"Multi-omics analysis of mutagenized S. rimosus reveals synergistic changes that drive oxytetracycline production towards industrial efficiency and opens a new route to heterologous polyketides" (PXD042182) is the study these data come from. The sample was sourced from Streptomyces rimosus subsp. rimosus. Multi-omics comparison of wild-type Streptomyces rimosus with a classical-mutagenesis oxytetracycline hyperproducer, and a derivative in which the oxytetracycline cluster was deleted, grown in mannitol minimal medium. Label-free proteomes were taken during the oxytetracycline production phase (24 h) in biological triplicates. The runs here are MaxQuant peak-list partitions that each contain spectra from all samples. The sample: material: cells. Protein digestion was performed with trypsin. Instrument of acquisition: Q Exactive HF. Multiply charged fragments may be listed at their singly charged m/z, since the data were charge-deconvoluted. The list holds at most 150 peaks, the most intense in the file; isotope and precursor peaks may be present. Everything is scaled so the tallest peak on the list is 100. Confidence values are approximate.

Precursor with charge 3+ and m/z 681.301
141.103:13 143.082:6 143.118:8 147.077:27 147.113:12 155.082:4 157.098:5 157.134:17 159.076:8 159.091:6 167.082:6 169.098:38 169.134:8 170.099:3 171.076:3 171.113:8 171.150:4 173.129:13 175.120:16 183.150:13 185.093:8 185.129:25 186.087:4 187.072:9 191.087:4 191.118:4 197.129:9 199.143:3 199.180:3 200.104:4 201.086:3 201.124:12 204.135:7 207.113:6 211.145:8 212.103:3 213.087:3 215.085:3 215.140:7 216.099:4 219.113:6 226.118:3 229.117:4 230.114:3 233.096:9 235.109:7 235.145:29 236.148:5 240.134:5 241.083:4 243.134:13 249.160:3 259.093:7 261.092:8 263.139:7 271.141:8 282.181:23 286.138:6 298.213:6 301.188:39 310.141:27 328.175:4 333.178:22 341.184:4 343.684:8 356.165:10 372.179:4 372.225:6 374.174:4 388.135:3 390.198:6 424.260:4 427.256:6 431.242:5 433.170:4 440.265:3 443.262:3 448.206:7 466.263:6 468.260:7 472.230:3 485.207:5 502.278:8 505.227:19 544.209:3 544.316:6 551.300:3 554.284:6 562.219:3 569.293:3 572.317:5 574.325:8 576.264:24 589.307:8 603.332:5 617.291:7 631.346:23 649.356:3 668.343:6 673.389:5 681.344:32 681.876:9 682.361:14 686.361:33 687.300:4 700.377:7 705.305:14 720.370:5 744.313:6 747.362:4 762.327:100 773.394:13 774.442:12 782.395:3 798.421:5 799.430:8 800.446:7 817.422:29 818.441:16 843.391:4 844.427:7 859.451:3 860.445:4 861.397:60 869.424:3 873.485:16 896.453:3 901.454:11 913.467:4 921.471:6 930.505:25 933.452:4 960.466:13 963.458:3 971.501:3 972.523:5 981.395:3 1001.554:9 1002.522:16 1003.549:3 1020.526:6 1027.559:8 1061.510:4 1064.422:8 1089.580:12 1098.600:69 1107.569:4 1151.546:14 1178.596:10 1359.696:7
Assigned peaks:
* 762.327 = y(8)
* 861.397 = y(9)
* 576.264 = y(6)
* 333.178 = y(3)
* 505.227 = y(5)
* 705.305 = y(7)
* 960.466 = y(10)
* 147.113 = y(1)
* 356.165 = b(3)-H2O
* 233.096 = a(2)
* 261.092 = b(2)
* 1064.422 = b(9)-H2O
* 448.206 = y(4)
* 744.313 = y(8)-H2O
* 286.138 = internal-VGE
* 485.207 = b(4)-H2O
* 687.300 = y(7)-H2O
* 1061.510 = y(11)
* 372.179 = internal-LEE
* 374.174 = b(3)
* 843.391 = y(9)-H2O
* 388.135 = internal-EEE
* 981.395 = b(8)
Call: EMLEEEGYTVVGEAGDGEK (0.99)
Modifications: none; Theoretical neutral mass: 2040.8834 Da; Matched intensity: 23%; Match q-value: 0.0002